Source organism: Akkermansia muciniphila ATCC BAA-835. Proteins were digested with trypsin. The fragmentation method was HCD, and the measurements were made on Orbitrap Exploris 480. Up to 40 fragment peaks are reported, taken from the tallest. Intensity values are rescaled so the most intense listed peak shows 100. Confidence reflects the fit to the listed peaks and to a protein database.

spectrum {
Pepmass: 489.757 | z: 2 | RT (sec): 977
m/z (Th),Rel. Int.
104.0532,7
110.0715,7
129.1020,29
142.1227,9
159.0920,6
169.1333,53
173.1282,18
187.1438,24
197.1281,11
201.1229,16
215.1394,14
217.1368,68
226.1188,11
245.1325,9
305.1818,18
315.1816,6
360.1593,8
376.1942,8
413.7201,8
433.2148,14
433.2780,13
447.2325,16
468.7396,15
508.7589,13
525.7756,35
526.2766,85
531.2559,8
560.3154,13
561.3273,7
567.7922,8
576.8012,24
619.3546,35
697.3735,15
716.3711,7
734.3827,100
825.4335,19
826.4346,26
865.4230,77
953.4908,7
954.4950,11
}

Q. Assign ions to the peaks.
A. 305.1818 y3, 433.2780 y4, 619.3546 y5, 734.3827 y6, 865.4230 y7, 433.2148 y7++, 245.1325 b2, 360.1593 b3, 129.1020 y1-H2O, 716.3711 y6-H2O, 217.1368 a2, 315.1816 WK internal, 531.2559 DWKT internal, 104.0532 immonium M, 159.0920 immonium W

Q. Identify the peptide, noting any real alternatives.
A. IMDWKTGK
Est. probability: 0.99
Probably co-isolated: LTVTPQGAHLASGGR, charge 3, m/z 488.94; its peaks: 215.1394 b2, 376.1942 y4, 447.2325 y5, 560.3154 y6, 697.3735 y7, 825.4335 y9, 953.4908 y10